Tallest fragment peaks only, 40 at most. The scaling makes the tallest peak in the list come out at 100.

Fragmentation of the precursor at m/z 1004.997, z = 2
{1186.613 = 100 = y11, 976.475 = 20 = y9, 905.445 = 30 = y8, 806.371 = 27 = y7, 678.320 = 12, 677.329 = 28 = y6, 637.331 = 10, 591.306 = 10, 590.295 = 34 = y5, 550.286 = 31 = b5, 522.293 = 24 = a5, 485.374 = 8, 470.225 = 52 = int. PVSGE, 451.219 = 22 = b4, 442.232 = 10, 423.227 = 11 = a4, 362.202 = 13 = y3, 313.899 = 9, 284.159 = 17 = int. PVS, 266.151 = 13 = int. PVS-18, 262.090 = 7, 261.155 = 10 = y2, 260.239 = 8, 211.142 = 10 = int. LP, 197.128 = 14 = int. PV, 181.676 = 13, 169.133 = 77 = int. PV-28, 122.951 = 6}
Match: (pyro)-QELPVSGEPLAVESPMTNK 98%
Modifications: cyclisation to pyroglutamate on the N-terminus; Elemental formula: C87H141N21O31S; Theoretical neutral mass: 2007.9823 Da; Matched intensity: 85%; Bonds covered: 10 of 18; Order not fixed by the main ion series: Q1-P4, S6-E8, P9-L10, P15-M16, N18-K19

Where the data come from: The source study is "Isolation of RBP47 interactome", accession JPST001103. Sample source (organism): Arabidopsis thaliana. The sample: material: leaf; extract: anti-GFP immunoprecipitate, on-bead tryptic digest. The peptides come from proteins digested with trypsin. Spectra from LTQ Orbitrap.